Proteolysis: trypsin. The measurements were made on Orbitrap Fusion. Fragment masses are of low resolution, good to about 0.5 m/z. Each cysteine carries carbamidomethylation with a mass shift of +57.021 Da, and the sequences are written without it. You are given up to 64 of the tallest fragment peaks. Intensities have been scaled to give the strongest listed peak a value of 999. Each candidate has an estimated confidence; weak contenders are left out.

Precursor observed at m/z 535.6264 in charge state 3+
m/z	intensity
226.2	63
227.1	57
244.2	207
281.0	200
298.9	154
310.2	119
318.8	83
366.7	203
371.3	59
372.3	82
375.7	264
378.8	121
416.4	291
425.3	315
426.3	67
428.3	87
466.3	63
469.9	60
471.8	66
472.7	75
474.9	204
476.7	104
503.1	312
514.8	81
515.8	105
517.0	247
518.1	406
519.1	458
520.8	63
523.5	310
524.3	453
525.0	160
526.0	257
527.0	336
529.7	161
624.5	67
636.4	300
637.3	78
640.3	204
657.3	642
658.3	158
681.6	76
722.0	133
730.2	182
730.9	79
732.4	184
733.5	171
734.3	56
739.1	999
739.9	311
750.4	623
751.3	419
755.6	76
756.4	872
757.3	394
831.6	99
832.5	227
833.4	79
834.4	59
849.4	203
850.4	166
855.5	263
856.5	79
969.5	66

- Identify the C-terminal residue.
  Lysine, K.

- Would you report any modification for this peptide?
  Modifications to report: none.

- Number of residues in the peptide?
  It contains 14 residues.

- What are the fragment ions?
  m/z 244.2: y2
m/z 372.3: y3
m/z 636.4: y5
m/z 318.8: y5++
m/z 750.4: y6
m/z 375.7: y6++
m/z 849.4: y7
m/z 425.3: y7++
m/z 474.9: y8++
m/z 624.5: y11++
m/z 739.1: y13++
m/z 657.3: b6
m/z 756.4: b7
m/z 378.8: b7++
m/z 855.5: b8
m/z 428.3: b8++
m/z 969.5: b9
m/z 681.6: b12++
m/z 732.4: y6-H2O
m/z 640.3: b6-NH3
m/z 527.0: b10-H2O++
m/z 529.7: precursor-H2O+++
m/z 637.3: y5 isotope
m/z 658.3: b6 isotope
m/z 757.3: b7 isotope
m/z 856.5: b8 isotope

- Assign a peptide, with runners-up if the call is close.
  KNDEGLVVNTYKPK (almost certain)

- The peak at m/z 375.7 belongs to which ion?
  m/z 375.7 is identified as y6++, representing the last 6 residues (NTYKPK), charge 2+.

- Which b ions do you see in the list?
  b6, b7, b8, b9 and b12.

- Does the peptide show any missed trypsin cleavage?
  Missed cleavage count: 1; located after K1.